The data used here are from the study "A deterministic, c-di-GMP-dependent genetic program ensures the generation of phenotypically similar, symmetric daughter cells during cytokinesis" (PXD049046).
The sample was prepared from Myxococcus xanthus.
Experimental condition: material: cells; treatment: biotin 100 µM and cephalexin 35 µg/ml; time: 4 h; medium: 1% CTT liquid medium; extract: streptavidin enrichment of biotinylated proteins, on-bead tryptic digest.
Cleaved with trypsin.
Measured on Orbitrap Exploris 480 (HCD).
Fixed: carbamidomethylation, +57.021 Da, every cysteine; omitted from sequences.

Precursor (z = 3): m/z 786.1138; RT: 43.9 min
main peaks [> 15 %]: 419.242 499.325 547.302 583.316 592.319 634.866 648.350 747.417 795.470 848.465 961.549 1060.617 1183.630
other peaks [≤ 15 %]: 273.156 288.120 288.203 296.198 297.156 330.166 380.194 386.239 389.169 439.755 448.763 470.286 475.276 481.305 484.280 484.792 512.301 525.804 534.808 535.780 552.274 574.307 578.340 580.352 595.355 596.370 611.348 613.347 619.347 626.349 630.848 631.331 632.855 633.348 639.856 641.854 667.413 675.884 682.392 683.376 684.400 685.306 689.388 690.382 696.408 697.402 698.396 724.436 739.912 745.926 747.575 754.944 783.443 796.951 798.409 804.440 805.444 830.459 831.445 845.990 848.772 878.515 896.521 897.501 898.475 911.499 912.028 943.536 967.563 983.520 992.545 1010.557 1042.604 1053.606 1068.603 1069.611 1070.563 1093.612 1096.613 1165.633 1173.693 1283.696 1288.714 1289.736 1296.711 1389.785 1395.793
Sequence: LSGKLPAGATATDLVLTVTQMLR [99%]
Modified residues: none; Chemical formula: C103H182N28O32S; Theoretical neutral mass: 2355.3196 Da; Precursor mass error: +0.0 ppm; Species: Myxococcus xanthus; Precursor neutral mass: 2355.320 Da
Peaks accounted for: y2 288.203 | y3 419.242 | y4 547.302 | y5 648.350 | y6 747.417 | y7 848.465 | y8 961.549 | y9 1060.617 | y10 1173.693 | y11 1288.714 | y12 1389.785 | b4 386.239 | b5 499.325 | b6 596.370 | b7 667.413 | b8 724.436 | b9 795.470 | b10 896.521 | b10 2+ 448.763 | b11 967.563 | b11 2+ 484.280 | b12 1068.603 | b12 2+ 534.808 | b13 1183.630 | b13 2+ 592.319 | b14 1296.711 | b15 1395.793 | b15 2+ 698.396 | b16 2+ 754.944 | y5-NH3 631.331 | y7-H2O 830.459 | y7-NH3 831.445 | y8-H2O 943.536 | y9-H2O 1042.604 | y21-H2O 2+ 1069.611 | b10-H2O 878.515 | b10-H2O 2+ 439.755 | b11-H2O 2+ 475.276 | b12-H2O 2+ 525.804 | b13-H2O 1165.633 | b13-H2O 2+ 583.316 | b14-H2O 2+ 639.856 | b15-H2O 2+ 689.388 | b16-H2O 2+ 745.926 | b17-NH3 2+ 796.951 | b18-H2O 2+ 845.990 | int(SGK) 273.156 | int(ATD) 288.120 | int(PAGA) 297.156 | int(TDL) 330.166 | int(TATD) 389.169